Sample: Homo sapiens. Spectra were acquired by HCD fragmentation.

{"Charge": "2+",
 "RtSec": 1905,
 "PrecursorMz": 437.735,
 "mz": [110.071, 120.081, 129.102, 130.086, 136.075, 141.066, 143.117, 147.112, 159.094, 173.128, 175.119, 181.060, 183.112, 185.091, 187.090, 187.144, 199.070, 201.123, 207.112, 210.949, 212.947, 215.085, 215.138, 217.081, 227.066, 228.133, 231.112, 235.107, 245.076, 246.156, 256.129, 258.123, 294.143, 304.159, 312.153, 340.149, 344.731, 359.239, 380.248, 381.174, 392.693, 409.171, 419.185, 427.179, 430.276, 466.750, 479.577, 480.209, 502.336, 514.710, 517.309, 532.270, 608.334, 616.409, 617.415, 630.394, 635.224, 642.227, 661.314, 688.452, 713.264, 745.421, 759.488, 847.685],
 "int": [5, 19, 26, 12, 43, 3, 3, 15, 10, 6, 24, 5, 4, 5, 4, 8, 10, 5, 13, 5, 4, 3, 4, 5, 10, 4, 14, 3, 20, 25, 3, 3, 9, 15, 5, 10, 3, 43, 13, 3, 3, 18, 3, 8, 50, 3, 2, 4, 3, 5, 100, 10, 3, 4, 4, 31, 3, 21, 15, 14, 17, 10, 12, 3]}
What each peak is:
y1 +R: 175.119
y2 +A: 246.156
y3 +L: 359.239
y4 +A: 430.276
y5 +S: 517.309
y6 +I: 630.394
y7 +D: 745.421
b2 +[Acetyl]-SD: 245.076
b2-H2O: 227.066
b3-H2O: 340.149
b4-H2O: 427.179
a2: 217.081
internal IS-CO: 173.128
internal IS-H2O: 183.112
internal IS: 201.123
Match: [Acetyl]-SDISALAR (prob. 0.99)
Mods: acetylation on the N-terminus; Calculated monoisotopic mass: 873.4556 Da; Explained intensity: 46%; Backbone bonds with an ion: 7 of 7; Measured neutral mass: 873.455 Da; Residues the ladder does not order: none